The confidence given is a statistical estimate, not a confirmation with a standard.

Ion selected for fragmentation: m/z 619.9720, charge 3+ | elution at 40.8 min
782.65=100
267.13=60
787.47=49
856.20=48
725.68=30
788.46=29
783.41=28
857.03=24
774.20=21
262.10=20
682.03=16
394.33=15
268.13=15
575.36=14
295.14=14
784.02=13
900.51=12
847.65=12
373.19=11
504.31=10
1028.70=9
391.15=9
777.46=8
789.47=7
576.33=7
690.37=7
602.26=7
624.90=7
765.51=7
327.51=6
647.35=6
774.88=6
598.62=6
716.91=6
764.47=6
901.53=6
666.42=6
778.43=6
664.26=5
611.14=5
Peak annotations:
262.10: y2
391.15: y3
504.31: y4
575.36: y5
690.37: y6
787.47: y7
394.33: y7^2
900.51: y8
1028.70: y9
624.90: y11^2
682.03: y12^2
725.68: y13^2
782.65: y14^2
856.20: y15^2
295.14: b2
373.19: y3-H2O
267.13: a2
847.65: b15-H2O^2 or y15-NH3^2
788.46: y7 iso1
901.53: y8 iso1
Sequence: FFNSNGYKLPDAIEDK (confident, 99%)
PTMs: none
Calculated monoisotopic mass: 1856.8945 Da
Precursor mass error: -0.2 ppm
Backbone bonds with an ion: 13 of 15
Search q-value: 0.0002
From protein: Phosphoglucosamine mutase (glmM, B8I0I6)
Protein positions: 112-127
Organism: Ruminiclostridium cellulolyticum
Measured neutral mass: 1856.894 Da

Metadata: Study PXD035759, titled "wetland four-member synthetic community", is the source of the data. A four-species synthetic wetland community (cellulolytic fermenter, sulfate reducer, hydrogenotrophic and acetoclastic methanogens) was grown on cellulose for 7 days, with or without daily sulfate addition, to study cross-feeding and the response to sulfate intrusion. The sample: organism: Ruminiclostridium cellulolyticum + Desulfovibrio vulgaris + Methanospirillum hungatei + Methanosaeta concilii; strain: H10 + Hildenborough + JF-1 + GP6; material: cells (quad-culture cell pellet); medium: modified VM medium with 10 g/L cellulose. Digestion enzyme: trypsin. Fragmentation: HCD; instrument: LTQ Orbitrap Elite. The fragment scans are low resolution (about ±0.5 m/z).